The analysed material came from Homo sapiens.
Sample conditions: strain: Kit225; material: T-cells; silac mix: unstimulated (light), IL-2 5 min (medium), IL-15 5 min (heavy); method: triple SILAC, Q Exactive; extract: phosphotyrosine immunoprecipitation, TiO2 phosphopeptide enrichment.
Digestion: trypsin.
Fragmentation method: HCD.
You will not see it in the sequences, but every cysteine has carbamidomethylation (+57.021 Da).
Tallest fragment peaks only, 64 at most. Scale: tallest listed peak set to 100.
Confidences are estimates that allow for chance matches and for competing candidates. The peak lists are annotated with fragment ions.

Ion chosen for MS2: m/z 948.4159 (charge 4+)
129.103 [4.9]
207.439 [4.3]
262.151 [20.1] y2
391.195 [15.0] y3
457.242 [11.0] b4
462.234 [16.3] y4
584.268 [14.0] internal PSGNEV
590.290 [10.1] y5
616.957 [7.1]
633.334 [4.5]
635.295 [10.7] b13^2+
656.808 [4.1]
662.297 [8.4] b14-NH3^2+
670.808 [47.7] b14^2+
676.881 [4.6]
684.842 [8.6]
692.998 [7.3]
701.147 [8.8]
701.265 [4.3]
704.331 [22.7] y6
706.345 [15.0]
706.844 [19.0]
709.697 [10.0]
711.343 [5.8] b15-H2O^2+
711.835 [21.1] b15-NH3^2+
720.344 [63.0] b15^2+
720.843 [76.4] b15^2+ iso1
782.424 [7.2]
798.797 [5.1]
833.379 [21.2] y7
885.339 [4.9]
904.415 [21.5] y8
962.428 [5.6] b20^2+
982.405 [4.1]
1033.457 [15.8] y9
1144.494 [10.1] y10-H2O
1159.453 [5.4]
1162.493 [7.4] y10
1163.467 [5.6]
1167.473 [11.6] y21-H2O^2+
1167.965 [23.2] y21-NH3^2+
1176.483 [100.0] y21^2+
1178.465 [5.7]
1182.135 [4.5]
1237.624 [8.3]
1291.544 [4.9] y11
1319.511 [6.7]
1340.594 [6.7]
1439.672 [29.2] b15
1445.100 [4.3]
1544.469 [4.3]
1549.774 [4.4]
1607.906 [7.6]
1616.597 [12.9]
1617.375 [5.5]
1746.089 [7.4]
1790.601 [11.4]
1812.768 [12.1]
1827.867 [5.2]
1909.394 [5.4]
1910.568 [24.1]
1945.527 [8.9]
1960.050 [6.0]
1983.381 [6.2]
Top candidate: AKQEPEVNGGSGDAVPSGNEVSENM(ox)EEEAENQAESR - 0.90
PTMs: oxidation on M25; Bonds covered: 15 of 35; Protein: Nuclear autoantigenic sperm protein (NASP, P49321); Position in protein: 735-770; Taxon: Homo sapiens